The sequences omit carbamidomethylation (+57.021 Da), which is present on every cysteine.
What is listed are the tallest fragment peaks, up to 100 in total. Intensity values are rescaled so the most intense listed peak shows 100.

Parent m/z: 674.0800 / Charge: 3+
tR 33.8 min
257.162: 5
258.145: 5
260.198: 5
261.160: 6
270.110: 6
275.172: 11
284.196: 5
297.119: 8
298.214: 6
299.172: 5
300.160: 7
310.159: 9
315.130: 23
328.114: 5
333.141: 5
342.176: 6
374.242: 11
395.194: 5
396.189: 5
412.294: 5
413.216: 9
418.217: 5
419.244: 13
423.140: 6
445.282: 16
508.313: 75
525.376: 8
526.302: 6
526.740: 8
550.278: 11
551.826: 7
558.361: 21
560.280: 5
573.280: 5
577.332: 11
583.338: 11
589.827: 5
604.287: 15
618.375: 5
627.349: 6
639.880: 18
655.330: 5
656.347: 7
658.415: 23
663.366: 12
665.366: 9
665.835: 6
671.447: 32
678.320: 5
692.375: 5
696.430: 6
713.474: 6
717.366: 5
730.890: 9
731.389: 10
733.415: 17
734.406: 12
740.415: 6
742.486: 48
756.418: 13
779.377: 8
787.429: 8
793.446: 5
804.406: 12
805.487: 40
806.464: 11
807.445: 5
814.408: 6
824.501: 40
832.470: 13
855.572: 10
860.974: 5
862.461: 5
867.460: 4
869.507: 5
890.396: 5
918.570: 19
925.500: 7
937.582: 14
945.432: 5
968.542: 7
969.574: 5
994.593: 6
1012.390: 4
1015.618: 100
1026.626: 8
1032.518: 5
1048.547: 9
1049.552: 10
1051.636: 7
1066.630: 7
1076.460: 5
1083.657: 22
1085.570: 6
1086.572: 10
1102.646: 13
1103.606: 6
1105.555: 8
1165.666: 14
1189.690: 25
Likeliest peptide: KIGLIGGGQIGGNLALLAVQK (high, 99%)
Precursor mass error: -1.1 ppm; Matched intensity: 30%; From protein: Malate dehydrogenase (mdh, Q6ZZC6); Location: 8-28; Taxon: Myxococcus xanthus; Precursor neutral mass: 2019.218 Da; Residues the ladder does not order: K1-L4, Q20-K21
Matched peaks:
| m/z | ion |
|---|---|
| 742.486 | y7 |
| 824.501 | b9 |
| 671.447 | y6 |
| 1083.657 | y11 |
| 558.361 | y5 |
| 639.880 | b14(2+) |
| 445.282 | y4 |
| 1165.666 | b13 |
| 937.582 | b10 |
| 583.338 | b13(2+) |
| 275.172 | y2 |
| 374.242 | y3 |
| 855.572 | y8 |
| 525.376 | b5 |
| 1026.626 | y10 |
| 1051.636 | b12 |
| 1066.630 | y11-NH3 |
| 696.430 | b8 |
| 342.176 | internal IGGN |
| 994.593 | b11 |
| 298.214 | internal LAL |
| 284.196 | internal IGL |
| 299.172 | internal GQI |
| 258.145 | y2-NH3 |
| 257.162 | y2-H2O |
| 412.294 | b4 |
Apparently also in the isolation window: SASSPLFGDLLLK, 2+, precursor 674.38. Ions: y2 260.198, b4 333.141, y6 658.415, y7 805.487, y8 918.570, y9 1015.618, y10 1102.646, y11 1189.690

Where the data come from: Sample from Myxococcus xanthus. Recorded for this sample: material: cells; treatment: biotin 100 µM and cephalexin 35 µg/ml; time: 4 h; medium: 1% CTT liquid medium; extract: streptavidin enrichment of biotinylated proteins, on-bead tryptic digest. Proteins were proteolysed with trypsin. How were the spectra acquired? On Orbitrap Exploris 480, using HCD.